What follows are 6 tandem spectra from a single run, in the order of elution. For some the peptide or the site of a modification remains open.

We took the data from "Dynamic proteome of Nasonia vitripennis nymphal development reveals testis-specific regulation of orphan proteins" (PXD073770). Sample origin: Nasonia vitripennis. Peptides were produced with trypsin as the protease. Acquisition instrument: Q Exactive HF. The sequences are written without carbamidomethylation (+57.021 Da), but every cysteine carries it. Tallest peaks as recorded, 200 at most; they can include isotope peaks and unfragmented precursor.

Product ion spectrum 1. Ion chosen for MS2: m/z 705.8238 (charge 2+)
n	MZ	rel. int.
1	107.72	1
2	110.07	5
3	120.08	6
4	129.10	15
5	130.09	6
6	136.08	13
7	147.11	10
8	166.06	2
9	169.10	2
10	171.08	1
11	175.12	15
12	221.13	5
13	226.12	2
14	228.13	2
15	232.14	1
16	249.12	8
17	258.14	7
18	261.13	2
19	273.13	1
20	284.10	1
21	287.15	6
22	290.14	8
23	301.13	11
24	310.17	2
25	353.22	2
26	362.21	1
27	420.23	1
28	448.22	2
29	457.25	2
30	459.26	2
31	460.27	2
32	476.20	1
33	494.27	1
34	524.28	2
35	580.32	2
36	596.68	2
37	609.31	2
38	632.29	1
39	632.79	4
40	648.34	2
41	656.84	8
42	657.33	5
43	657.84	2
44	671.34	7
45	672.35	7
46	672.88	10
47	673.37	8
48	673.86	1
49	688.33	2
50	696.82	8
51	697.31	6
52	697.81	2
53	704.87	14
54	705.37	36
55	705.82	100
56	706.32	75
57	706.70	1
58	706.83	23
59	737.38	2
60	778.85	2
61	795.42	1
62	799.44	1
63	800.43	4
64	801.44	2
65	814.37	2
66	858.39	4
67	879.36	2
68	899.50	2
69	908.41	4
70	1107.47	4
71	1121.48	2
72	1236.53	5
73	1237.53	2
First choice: unknown

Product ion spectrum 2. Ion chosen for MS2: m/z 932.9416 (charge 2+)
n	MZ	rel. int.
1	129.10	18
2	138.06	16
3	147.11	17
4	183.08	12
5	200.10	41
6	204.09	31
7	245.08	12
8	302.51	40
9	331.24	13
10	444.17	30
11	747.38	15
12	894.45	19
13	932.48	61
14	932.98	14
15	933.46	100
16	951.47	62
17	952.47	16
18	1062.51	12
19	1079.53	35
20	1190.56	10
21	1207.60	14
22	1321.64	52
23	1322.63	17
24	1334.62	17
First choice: no confident match

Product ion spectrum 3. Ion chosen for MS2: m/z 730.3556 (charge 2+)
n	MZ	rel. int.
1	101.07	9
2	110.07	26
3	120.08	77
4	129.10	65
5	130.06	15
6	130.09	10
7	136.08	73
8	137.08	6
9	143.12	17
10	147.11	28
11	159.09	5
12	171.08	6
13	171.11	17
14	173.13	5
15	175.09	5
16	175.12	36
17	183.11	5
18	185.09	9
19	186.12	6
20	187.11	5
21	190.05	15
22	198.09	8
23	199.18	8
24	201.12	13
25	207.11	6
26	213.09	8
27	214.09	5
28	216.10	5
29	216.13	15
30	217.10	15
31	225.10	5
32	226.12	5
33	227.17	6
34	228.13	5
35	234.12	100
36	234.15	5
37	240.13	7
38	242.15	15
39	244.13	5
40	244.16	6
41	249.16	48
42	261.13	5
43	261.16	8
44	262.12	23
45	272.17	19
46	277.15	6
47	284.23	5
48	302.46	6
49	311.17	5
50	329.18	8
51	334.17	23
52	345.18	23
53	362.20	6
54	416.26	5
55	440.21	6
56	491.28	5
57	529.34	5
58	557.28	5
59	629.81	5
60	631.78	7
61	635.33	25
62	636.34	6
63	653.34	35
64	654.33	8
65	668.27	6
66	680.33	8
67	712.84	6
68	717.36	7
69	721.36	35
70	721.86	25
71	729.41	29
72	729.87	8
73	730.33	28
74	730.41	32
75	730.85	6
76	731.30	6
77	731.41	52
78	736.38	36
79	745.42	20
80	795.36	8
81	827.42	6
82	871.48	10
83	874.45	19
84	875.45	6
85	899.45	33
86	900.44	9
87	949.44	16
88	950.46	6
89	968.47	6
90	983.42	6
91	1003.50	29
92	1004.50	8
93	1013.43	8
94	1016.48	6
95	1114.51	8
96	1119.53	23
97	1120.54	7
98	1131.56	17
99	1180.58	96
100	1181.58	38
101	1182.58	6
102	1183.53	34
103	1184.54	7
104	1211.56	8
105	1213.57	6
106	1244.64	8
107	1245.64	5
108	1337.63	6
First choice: no reliable match

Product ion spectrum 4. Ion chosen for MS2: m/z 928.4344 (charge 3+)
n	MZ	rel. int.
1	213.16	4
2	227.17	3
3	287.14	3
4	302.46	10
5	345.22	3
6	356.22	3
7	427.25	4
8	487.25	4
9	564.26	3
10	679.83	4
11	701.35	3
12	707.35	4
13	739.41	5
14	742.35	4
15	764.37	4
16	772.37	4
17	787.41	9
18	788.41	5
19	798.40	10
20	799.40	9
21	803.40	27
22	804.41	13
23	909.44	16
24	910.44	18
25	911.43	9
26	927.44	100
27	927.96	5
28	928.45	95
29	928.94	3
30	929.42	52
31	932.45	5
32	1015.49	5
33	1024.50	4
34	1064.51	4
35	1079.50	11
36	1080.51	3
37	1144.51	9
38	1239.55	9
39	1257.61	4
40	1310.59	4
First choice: no reliable match
Seems to contain ions of: AYHEQLSVSEITNACFEPANQM[+15.9949]VK, charge 3, m/z 928.10; its peaks: b(6) 742.35, y(7) 803.40, b(8) 928.45, y(8) 932.45, y(10) 1239.55, b(11) 1257.61, y(11) 1310.59

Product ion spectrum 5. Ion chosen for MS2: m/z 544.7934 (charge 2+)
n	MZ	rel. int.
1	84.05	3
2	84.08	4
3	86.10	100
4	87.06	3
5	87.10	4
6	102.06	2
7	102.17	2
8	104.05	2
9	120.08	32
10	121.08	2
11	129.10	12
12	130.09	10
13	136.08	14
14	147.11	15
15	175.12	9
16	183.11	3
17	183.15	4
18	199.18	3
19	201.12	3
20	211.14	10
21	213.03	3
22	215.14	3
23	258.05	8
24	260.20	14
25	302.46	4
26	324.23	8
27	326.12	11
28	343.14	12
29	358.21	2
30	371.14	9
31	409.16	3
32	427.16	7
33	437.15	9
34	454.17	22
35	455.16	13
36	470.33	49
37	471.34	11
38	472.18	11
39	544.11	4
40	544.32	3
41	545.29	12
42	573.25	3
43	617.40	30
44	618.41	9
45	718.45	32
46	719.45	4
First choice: no peptide assigned

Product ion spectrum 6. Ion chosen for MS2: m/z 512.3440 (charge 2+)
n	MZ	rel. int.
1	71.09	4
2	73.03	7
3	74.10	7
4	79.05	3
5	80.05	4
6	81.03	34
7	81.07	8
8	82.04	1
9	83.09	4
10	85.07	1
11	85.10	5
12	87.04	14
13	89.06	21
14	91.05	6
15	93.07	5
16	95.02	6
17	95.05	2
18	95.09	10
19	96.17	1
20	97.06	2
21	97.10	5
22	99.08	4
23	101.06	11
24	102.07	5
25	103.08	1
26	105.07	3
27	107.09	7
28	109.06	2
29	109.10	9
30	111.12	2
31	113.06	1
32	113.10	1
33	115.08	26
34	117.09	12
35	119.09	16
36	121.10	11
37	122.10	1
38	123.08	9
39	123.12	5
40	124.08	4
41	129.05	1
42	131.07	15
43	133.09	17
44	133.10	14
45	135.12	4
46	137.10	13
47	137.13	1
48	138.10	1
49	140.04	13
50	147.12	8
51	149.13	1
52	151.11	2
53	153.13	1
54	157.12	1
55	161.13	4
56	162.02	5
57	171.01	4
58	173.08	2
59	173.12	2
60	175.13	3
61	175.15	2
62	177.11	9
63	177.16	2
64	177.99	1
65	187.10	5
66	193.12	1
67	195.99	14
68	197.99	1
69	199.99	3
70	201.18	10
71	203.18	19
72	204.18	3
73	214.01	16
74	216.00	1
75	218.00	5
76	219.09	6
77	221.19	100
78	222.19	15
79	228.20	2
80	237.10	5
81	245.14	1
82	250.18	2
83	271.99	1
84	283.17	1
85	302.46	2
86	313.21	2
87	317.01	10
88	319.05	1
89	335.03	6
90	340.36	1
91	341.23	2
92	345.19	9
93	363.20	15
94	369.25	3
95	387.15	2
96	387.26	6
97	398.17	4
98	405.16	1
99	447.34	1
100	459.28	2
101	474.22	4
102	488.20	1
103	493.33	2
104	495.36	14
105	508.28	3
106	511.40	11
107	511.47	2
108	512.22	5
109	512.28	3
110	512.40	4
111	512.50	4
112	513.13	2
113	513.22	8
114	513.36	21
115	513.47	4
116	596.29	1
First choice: unassigned